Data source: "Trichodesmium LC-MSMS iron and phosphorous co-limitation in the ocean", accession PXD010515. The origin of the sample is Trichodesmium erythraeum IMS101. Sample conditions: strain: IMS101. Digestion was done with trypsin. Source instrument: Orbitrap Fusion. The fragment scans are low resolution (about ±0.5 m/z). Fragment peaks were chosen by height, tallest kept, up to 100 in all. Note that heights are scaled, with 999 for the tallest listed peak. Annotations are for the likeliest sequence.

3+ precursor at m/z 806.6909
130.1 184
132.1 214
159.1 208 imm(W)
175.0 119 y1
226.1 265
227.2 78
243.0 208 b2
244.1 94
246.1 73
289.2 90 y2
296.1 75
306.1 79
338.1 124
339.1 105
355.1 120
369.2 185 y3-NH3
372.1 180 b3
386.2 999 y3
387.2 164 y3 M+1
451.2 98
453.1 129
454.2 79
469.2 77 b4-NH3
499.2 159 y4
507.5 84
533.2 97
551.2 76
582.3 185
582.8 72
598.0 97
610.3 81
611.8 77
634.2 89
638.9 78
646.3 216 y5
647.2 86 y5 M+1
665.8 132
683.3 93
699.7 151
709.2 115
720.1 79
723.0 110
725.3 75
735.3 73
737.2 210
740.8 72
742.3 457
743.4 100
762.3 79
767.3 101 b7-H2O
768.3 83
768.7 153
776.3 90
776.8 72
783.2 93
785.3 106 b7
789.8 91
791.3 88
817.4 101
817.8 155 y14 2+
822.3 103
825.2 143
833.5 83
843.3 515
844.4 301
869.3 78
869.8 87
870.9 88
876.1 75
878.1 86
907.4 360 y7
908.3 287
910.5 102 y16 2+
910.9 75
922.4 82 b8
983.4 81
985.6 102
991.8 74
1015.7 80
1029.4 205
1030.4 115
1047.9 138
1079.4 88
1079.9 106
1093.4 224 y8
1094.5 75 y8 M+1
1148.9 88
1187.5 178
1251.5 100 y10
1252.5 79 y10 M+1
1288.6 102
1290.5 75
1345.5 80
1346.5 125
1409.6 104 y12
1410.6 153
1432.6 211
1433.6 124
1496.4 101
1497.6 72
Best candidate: NQENIEGHSGTGTWTC(+57.02)M(+15.99)IPNR
Match probability: 99%
PTMs: carbamidomethylation on C16 and oxidation on M17; Monoisotopic mass: 2417.0488 Da; Backbone bonds with an ion: 14 of 20; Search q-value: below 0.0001; Source protein: Beta-ketoacyl synthase (Tery_3819, Q10Y11)